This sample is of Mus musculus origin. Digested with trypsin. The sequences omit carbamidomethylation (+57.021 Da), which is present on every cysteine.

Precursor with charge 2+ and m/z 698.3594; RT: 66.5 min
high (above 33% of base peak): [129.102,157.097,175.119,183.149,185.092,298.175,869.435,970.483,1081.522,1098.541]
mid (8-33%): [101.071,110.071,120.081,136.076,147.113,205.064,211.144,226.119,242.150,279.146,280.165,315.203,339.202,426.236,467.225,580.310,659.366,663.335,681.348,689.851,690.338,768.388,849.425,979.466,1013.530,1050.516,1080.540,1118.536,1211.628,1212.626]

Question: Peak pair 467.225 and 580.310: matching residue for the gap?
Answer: The match is leucine or isoleucine (L/I): gap 113.085, residue mass 113.084.

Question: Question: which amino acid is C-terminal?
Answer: Arginine (R)

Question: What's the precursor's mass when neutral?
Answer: 1394.704 Da, i.e. (m/z − 1.00728) × 2.

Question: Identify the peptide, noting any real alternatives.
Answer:
1. SPIQTTSTLYER - almost certain, 99%

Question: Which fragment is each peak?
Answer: y8 (970.483), y9 (1098.541), b2 (185.092), a2 (157.097), y1 (175.119), y7 (869.435), int. PI-CO (183.149), y9-NH3 (1081.522), b3 (298.175), y6 (768.388), y10 13C (1212.626), b3-H2O (280.165), y10 (1211.628), immonium Y (136.076), precursor-NH3^2 (689.851), int. PIQ (339.202), y9-H2O (1080.540), int. IQ (242.150), b4 (426.236), int. PI (211.144), immonium Q (101.071), y4 (580.310), y3 (467.225)

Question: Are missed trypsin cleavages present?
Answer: Zero missed sites.

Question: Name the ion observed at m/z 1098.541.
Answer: The m/z 1098.541 peak is y9, meaning the last 9 residues (QTTSTLYER), charge 1+.

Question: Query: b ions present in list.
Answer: b2, b3 and b4.